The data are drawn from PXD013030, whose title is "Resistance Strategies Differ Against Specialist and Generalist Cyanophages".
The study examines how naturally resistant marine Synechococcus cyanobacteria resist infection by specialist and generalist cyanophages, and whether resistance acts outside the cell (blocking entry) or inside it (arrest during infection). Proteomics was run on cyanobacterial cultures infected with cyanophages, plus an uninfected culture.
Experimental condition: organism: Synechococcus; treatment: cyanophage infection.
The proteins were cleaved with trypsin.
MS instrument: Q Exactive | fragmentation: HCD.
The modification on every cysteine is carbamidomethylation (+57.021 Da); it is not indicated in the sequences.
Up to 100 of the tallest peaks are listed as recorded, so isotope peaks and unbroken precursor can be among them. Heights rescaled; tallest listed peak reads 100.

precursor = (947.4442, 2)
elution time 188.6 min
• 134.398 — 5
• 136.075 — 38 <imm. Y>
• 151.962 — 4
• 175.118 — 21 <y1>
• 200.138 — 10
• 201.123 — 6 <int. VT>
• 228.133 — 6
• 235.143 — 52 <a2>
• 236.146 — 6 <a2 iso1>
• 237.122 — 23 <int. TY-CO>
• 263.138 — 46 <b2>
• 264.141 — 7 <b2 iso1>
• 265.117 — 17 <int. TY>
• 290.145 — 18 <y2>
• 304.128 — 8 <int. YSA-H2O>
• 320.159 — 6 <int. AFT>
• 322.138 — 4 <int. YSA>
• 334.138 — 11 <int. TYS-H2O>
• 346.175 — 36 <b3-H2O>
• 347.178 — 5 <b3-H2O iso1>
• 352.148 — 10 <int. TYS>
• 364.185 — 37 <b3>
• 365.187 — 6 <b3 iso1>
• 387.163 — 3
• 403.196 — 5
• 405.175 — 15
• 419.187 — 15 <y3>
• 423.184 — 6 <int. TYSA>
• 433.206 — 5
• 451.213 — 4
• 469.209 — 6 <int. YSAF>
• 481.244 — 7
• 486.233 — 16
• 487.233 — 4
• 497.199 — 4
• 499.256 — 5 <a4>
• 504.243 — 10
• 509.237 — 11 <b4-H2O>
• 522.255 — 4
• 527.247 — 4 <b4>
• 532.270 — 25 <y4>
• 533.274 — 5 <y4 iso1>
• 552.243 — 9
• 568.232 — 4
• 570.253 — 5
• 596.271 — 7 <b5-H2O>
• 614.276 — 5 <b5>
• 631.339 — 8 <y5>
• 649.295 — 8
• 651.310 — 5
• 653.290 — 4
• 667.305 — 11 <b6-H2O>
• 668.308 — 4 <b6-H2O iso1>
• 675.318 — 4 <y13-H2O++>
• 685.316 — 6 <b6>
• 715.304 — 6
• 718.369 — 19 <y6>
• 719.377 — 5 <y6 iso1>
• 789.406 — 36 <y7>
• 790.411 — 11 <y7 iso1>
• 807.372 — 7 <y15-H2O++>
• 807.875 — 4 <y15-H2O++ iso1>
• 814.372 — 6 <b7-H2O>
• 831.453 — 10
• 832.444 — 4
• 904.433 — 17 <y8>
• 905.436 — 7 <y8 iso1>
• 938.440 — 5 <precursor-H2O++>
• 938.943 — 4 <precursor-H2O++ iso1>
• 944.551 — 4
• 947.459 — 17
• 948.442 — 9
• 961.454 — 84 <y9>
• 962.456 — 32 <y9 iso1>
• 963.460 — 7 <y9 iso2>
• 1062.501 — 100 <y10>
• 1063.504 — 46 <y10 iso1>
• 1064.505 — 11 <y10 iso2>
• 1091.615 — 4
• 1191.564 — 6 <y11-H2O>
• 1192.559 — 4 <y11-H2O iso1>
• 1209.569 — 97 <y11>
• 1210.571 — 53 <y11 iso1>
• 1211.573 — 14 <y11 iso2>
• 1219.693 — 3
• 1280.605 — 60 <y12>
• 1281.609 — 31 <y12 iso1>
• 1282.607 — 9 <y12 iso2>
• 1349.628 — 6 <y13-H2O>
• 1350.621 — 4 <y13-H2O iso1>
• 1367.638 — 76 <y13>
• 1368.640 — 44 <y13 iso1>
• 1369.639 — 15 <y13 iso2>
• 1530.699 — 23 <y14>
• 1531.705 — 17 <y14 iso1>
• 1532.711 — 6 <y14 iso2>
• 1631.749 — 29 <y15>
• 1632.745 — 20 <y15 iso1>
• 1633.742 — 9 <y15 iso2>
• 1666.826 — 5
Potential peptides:
  YVTYSAFTGDASVLEDR 99%
Precursor error: -2.8 ppm | Intensity explained: 88% | Bond coverage: 15 of 16 | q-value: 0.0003 | Order not shown by the fragments: Y1-V2